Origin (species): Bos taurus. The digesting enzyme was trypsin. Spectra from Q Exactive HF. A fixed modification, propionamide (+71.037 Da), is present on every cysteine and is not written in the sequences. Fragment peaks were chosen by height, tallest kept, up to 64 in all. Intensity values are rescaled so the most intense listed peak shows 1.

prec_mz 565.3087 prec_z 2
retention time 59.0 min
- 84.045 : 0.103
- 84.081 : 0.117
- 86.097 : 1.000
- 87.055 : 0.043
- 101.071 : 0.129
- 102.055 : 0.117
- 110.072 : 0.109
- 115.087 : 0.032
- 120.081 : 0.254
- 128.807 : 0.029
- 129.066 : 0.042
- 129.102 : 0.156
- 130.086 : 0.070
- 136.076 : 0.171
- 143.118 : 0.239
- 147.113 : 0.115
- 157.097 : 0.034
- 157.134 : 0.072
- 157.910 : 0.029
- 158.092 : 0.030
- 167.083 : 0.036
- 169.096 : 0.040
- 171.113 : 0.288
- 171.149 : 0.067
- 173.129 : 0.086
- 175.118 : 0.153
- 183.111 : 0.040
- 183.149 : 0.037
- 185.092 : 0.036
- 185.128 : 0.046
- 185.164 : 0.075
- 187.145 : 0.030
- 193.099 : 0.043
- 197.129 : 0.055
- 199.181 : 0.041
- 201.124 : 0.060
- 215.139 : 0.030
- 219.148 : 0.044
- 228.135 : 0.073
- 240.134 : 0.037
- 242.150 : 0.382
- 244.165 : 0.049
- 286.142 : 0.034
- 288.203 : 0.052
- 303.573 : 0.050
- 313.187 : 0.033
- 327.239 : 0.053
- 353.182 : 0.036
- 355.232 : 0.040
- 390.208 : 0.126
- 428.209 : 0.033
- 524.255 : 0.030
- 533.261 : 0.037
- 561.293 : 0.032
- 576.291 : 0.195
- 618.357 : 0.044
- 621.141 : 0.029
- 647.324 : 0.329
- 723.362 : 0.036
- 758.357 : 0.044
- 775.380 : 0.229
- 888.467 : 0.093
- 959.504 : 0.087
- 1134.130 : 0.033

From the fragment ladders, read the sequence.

The neutral mass of the precursor (m/z 565.3087, 2+) is 1128.603 Da.

The y-ion series, read from the C-terminus, with a start of 19.018 (water plus a proton):
y1 175.118: +156.100 = R
y3 390.208: +215.090 = a gap that could be N + T, or Q + S
y4 576.291: +186.083 = W
y5 647.324: +71.033 = A
y6 775.380: +128.056 = Q
y7 888.467: +113.087 = L/I
y8 959.504: +71.037 = A
Interval from the last y ion to the full peptide (MH+): 170.11 = a gap that could be A + V, or G + L/I

b-ion series, N-terminus onward, starting at 1.007 (a proton):
b2 171.113: +170.106 = a gap that could be A + V, or G + L/I
b3 242.150: +71.037 = A
b4 355.232: +113.082 = L/I

That gives <gap 170.106>ALQAW<gap 215.090>R; these steps do not settle the rest. Any L could be I.

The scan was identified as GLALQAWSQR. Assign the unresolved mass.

- GL: calculated 170.106, observed 170.106
- SQ: calculated 215.091, observed 215.090
The whole peptide comes to 1128.604 Da, against 1128.603 measured.

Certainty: secure
Peak annotations: [(175.118, "y1"), (390.208, "y3"), (576.291, "y4"), (647.324, "y5"), (775.380, "y6"), (888.467, "y7"), (959.504, "y8"), (171.113, "b2"), (242.150, "b3"), (355.232, "b4"), (158.092, "y1-NH3"), (758.357, "y6-NH3"), (143.118, "a2"), (327.239, "a4"), (157.134, "int(LA-CO)"), (185.128, "int(LA)"), (313.187, "int(ALQ)"), (84.045, "imm(Q-NH3)"), (86.097, "imm(L/I)"), (101.071, "imm(Q)")]